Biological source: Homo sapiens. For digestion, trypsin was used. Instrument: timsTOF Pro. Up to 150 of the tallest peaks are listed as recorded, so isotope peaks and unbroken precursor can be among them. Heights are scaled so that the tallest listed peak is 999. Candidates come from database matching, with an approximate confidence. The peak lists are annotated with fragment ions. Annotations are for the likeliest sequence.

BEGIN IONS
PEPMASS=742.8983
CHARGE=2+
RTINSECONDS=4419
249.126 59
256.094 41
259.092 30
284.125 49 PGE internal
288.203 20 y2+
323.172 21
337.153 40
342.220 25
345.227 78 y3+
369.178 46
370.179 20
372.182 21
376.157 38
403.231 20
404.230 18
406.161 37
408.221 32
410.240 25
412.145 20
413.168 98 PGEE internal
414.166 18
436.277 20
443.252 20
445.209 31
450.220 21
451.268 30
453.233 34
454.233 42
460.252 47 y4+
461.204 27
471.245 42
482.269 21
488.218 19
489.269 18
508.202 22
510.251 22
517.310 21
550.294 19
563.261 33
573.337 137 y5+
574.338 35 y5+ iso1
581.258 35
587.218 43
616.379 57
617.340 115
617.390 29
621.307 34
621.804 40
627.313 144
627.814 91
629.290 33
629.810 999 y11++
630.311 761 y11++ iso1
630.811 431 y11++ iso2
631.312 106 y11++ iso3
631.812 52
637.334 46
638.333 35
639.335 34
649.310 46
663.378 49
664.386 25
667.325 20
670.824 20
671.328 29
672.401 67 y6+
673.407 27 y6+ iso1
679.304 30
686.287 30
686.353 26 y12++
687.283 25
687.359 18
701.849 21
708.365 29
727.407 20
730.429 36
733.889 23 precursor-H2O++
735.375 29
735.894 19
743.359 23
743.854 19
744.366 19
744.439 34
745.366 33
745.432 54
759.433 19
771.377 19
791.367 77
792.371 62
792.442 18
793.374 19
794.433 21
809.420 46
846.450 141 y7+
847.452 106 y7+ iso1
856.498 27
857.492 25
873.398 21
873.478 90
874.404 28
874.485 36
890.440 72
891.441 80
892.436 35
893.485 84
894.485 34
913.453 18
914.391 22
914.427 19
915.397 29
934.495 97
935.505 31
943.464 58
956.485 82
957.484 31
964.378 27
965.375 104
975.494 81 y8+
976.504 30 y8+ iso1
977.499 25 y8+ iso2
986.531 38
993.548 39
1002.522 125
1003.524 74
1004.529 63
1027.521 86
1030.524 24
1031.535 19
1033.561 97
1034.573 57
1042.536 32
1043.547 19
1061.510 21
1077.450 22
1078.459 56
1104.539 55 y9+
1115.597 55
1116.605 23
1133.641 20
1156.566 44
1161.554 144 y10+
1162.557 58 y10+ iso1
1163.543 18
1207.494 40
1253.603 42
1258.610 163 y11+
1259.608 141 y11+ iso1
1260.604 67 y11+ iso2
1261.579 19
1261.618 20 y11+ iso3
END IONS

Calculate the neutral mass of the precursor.
From (m/z − 1.00728) × 2 we get 1483.782 Da.

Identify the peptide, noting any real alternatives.
LLPGEEC[Propionamide]VLDGLR 0.99

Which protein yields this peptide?
Myotubularin-related protein 5 (SBF1, O95248), residues 890 to 902.

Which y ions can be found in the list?
y2, y3, y4, y5, y6, y7, y8, y9, y10, y11 and y12.